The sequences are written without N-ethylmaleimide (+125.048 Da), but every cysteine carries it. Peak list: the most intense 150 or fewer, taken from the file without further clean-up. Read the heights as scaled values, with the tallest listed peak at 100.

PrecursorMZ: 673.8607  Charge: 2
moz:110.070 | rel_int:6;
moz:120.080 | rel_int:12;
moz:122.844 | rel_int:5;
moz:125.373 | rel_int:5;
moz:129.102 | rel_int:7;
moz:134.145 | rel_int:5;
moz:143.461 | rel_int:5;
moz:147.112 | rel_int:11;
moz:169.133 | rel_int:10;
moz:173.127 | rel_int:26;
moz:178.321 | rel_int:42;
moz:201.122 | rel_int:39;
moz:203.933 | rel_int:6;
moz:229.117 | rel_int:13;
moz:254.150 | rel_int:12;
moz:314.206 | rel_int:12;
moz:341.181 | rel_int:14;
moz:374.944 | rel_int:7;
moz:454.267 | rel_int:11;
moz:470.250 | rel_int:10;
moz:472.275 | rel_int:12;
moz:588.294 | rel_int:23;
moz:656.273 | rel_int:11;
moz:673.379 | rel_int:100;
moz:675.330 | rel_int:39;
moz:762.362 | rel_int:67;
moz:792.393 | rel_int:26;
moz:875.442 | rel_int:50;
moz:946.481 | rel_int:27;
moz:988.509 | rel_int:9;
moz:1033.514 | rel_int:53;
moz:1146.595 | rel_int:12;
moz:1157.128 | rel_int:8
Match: SLLSALSPSSAGEK [0.90]
Chemical formula: C57H99N15O22
Calculated mass: 1345.7089 Da
Mass error: -1.5 ppm
Bonds covered: 6 of 13
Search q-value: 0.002
Specificity: one end was not made by the enzyme
Peaks accounted for: y1-18 = 129.102, y1 = 147.112, a2 = 173.127, b2 = 201.122, b3 = 314.206, b5-18 = 454.267, b5 = 472.275, y8 = 762.362, y9 = 875.442, y10 = 946.481, y11 = 1033.514, y12 = 1146.595

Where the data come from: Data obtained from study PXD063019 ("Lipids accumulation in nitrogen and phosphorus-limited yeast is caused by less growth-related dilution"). Species in the dataset: Yarrowia lipolytica and Rhodotorula toruloides. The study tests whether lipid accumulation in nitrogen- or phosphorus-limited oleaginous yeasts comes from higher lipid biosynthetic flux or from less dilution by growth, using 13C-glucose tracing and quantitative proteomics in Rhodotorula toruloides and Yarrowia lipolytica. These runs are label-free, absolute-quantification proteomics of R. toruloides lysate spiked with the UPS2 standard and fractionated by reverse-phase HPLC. Sample details: strain: IFO0880; material: cells; method: label-free data-dependent acquisition, Orbitrap Fusion Lumos. Digest: trypsin. Fragmentation technique: HCD.